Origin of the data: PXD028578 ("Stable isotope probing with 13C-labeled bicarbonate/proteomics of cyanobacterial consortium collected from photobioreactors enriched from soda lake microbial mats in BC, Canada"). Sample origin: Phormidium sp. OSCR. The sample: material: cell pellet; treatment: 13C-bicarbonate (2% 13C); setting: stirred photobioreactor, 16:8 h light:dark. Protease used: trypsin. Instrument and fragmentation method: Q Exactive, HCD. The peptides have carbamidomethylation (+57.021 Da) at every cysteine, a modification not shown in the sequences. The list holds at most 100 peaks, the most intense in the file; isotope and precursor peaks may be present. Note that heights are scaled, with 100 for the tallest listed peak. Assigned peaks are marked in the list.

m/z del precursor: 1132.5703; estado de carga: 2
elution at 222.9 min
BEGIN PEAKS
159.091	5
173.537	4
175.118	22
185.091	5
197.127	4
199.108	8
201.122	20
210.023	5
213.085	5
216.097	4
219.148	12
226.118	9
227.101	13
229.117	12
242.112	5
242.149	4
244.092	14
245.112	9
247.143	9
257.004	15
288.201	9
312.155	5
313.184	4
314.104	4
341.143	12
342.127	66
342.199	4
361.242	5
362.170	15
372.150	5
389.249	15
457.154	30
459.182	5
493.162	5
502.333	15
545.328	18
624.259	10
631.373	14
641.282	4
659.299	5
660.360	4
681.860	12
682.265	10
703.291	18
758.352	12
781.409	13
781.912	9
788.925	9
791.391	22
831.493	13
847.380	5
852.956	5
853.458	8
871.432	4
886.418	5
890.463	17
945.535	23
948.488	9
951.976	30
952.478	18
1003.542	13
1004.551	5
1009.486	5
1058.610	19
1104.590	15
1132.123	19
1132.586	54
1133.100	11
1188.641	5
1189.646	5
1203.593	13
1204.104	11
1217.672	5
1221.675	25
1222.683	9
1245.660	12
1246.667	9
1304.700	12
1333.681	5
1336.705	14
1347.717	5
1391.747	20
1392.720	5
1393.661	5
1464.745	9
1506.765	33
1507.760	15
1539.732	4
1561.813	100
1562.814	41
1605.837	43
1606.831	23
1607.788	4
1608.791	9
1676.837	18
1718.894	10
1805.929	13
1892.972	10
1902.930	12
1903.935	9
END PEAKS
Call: unidentified
Observed mass: 2263.126 Da